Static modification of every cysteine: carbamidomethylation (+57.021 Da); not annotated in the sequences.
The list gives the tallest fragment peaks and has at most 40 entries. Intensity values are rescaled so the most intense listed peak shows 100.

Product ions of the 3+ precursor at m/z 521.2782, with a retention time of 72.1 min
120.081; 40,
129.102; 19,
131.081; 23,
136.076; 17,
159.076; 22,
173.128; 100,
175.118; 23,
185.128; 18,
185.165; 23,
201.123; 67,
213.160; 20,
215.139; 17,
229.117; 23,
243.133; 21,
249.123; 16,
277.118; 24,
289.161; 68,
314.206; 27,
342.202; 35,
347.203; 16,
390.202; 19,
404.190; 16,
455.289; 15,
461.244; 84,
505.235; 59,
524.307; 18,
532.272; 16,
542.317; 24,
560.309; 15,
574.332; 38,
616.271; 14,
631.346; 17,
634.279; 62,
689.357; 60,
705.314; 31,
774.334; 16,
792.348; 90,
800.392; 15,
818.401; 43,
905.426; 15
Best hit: FELAVALEDLNTAR
How sure: very high, 99%
Modified residues: none
Precursor mass error: -1.3 ppm
Cleavages seen: 10 of 13
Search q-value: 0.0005
Protein: Coatomer subunit beta' (PSYICH_LOCUS5476, A0A9P0CRC7)
Protein's organism: Psylliodes chrysocephalus
Order not fixed by the main ion series: F1-E2, L10-N11, T12-A13
Peak labels:
120.081 imm F
175.118 y1
249.123 a2
277.118 b2
347.203 y3
390.202 b3
461.244 b4
560.309 b5
574.332 y5
631.346 b6
689.357 y6
800.392 y7-H2O
818.401 y7

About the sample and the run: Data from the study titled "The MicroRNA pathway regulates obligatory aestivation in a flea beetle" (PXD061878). Sample: Psylliodes chrysocephalus. The sample was digested using trypsin. Data were collected with HCD fragmentation on Q Exactive.